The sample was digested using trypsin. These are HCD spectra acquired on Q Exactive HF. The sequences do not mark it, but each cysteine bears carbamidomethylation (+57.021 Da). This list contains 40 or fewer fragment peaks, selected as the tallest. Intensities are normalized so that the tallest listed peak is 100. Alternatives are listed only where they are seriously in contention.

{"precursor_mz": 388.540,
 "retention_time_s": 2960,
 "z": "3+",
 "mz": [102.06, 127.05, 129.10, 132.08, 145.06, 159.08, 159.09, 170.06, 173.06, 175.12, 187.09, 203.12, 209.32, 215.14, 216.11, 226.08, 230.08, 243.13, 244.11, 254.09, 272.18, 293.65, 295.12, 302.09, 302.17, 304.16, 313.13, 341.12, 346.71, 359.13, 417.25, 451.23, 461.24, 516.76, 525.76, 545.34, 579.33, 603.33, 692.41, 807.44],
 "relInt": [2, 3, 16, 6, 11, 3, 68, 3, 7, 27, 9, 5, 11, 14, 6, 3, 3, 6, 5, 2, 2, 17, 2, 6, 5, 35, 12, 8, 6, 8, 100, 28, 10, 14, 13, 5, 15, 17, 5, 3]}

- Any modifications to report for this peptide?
  No, nothing to report.

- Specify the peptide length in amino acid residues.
  Its length is 9 residues.

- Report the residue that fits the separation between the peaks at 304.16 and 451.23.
  Gap: 147.07 | Match: phenylalanine (F) | Residue mass: 147.07

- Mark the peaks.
  - y2, 304.16
- y3, 451.23
- y1, 175.12
- y4, 579.33
- a2, 215.14
- y8-H2O^2+, 516.76
- y8^2+, 525.76
- y7^2+, 461.24
- y5^2+, 346.71
- b2, 243.13
- y5, 692.41
- y6, 807.44
- immonium E, 102.06

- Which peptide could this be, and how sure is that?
  LENDLKFER
Conf.: confident

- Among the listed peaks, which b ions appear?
  b2.

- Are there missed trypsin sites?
  The number of missed sites is 1: after K6.